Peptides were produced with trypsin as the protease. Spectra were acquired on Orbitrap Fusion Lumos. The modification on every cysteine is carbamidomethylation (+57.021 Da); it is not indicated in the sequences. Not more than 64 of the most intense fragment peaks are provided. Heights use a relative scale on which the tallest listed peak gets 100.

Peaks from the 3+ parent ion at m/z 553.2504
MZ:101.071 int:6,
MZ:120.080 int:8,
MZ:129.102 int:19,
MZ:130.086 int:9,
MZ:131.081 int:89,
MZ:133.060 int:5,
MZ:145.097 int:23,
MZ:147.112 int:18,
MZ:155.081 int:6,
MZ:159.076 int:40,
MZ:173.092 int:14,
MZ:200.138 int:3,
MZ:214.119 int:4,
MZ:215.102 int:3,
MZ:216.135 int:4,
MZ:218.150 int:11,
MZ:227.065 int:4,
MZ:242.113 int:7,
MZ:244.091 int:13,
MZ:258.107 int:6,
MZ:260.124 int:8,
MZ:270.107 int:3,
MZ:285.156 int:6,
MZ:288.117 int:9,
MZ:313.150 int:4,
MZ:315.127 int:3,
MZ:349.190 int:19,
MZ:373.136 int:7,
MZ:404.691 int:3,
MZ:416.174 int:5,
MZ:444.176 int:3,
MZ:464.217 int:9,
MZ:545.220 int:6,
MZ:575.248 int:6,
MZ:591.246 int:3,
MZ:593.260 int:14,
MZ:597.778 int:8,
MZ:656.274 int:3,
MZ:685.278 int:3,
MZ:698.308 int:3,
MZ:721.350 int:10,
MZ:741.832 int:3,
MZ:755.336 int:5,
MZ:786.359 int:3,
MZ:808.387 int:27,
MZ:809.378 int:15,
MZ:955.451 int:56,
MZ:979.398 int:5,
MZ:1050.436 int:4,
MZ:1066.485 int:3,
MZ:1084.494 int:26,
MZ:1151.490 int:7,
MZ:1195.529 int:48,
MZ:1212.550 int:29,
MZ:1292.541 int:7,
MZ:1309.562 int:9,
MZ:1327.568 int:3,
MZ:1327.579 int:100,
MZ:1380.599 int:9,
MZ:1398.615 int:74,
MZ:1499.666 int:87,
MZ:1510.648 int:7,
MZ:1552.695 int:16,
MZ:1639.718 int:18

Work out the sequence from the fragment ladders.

Precursor at m/z 553.2504 and 3+, hence neutral mass 1656.729 Da.

y ions: C-terminus first, starting mass water plus a proton (19.018):
y1 147.112: +128.094 = K
y2 218.150: +71.038 = A
y3 349.190: +131.040 = M
y4 464.217: +115.027 = D
y5 593.260: +129.043 = E
y6 721.350: +128.090 = K
y7 808.387: +87.037 = S
y8 955.451: +147.064 = F
y9 1084.494: +129.043 = E
y10 1212.550: +128.056 = Q
y11 1327.579: +115.029 = D
y12 1398.615: +71.036 = A
y13 1499.666: +101.051 = T
Delta mass, final y ion to intact peptide (MH+): 158.07 = a gap (could be A + S, or G + T, in either order)

From the N-terminus, the b series, with one proton (1.007) as its origin:
b2 159.076: +158.069 = a gap (could be A + S, or G + T, in either order)
b3 260.124: +101.048 = T
b ion 1309.562: +1049.438 = a gap, left open
Delta mass, final b ion to full peptide (MH+ minus water): 330.16 = a gap, left open

So far the sequence reads (158.069 Da)TADQEFSKEDMAK, with masses in place of the unread parts.

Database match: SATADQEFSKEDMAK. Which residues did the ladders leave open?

SA accounts for the 158.069 gap (calc. 158.069).
Its calculated mass is 1656.730 Da, and the precursor gives 1656.729.

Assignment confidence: near certain
Fragment annotation: y11 1327.579 | a2 131.081 | y13 1499.666 | y12 1398.615 | y8 955.451 | y10-17 1195.529 | b2 159.076 | y10 1212.550 | y7 808.387 | y9 1084.494 | internal AT-28 145.097 | y3 349.190 | y1-18 129.102 | y1 147.112 | y14-18 1552.695 | internal AT 173.092 | y5 593.260 | internal DQ 244.091 | y2 218.150 | y6 721.350 | y1-17 130.086 | b12 1309.562 | y4 464.217 | y12-18 1380.599 | internal TAD 288.117 | b3 260.124 | imm. F 120.080 | b3-18 242.113 | internal DQE 373.136 | imm. Q 101.071 | y5-18 575.248 | internal QE 258.107 | internal AT-18 155.081 | internal TADQ 416.174 | internal SK 216.135 | b4-18 313.150 | internal ADQ 315.127 | y2-18 200.138 | y9-18 1066.485 | b7-18 685.278 | internal TAD-18 270.107